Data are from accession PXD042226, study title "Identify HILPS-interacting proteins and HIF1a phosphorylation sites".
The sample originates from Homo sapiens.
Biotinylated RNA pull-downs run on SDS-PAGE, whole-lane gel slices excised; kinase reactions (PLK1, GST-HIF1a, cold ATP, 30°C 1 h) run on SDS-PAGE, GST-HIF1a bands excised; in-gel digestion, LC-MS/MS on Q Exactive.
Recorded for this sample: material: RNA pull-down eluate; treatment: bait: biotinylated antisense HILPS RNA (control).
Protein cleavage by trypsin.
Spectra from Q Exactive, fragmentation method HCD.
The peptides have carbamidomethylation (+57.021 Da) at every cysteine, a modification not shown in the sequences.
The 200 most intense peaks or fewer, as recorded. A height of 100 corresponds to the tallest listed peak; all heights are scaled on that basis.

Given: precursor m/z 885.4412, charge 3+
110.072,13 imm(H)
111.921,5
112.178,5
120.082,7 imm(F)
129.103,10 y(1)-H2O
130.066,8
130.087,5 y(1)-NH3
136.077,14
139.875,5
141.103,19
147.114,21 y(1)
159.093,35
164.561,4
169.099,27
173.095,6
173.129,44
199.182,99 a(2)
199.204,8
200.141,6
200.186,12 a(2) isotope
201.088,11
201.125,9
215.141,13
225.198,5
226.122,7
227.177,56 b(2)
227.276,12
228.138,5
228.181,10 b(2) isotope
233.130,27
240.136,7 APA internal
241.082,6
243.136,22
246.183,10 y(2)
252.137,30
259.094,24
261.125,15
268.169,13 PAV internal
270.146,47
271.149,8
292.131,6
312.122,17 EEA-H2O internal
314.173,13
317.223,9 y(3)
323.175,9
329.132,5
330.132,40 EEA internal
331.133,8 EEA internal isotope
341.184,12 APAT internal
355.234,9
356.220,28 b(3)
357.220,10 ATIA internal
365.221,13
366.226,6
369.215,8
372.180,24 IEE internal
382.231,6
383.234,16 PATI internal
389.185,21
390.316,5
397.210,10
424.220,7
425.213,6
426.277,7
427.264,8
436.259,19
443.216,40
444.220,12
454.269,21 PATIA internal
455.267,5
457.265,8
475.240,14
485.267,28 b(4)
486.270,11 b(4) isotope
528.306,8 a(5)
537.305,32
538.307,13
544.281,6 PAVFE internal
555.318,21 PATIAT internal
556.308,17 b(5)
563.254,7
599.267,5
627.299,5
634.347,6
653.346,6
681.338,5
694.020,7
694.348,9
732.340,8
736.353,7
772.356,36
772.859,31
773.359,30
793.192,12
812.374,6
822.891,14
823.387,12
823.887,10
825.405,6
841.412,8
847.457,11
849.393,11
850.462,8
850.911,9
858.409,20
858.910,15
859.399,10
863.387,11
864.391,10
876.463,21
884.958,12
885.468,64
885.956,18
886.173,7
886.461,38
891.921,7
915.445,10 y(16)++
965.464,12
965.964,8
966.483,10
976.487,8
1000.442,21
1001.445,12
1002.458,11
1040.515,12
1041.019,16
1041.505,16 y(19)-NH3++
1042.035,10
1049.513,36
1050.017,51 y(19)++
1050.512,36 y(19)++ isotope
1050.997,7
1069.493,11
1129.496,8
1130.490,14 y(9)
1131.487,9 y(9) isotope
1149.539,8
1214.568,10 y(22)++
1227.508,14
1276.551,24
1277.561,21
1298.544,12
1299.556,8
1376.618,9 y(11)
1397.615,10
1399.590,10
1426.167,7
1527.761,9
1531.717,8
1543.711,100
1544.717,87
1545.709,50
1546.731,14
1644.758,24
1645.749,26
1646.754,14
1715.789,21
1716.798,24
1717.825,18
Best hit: IIEEAPATIATPAVFEHM[Oxidation]EQ[Ammonia-loss]CAVK (0.25); or something unlisted (0.75)